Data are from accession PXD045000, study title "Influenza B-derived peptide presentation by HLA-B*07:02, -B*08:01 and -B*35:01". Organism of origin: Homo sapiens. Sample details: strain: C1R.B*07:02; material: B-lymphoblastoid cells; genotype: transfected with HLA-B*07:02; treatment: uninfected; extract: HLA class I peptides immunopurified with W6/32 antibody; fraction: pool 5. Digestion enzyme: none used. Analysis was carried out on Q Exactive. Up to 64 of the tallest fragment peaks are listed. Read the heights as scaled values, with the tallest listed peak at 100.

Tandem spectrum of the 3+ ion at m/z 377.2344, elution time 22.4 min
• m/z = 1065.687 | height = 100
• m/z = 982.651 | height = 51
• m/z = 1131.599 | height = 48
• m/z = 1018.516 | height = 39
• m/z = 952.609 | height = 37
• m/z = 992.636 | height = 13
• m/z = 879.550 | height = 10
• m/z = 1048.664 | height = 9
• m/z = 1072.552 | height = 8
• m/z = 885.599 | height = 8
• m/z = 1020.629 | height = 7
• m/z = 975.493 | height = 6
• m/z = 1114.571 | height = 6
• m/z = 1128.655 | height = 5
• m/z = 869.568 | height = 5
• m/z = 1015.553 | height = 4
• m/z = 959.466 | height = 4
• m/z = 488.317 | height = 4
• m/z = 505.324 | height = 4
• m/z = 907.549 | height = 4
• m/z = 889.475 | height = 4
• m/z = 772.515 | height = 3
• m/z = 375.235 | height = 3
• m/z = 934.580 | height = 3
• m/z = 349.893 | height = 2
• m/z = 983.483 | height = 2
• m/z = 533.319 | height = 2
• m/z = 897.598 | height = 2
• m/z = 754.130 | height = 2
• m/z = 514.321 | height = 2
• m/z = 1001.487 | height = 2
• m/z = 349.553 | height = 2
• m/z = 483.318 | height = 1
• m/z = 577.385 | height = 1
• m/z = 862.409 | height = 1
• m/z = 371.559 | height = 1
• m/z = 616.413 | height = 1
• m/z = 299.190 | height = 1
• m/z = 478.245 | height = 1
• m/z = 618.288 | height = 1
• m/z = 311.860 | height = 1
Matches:
  M(ox)PIRKIRSL (confidence 99%)
PTMs: oxidation on M1; Calculated monoisotopic mass: 1128.6801 Da; Share of listed intensity explained: 18%; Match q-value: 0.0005; Source protein: DNA polymerase eta (POLH, Q9Y253); Taxon: Homo sapiens; Observed mass: 1128.681 Da; Order not fixed by the main ion series: R7-L9
Fragment matches: 982.651 y8, 885.599 y7, 488.317 y4, 772.515 y6, 375.235 y3, 483.318 y8-NH3++, 371.559 prec-NH3+++, 616.413 y5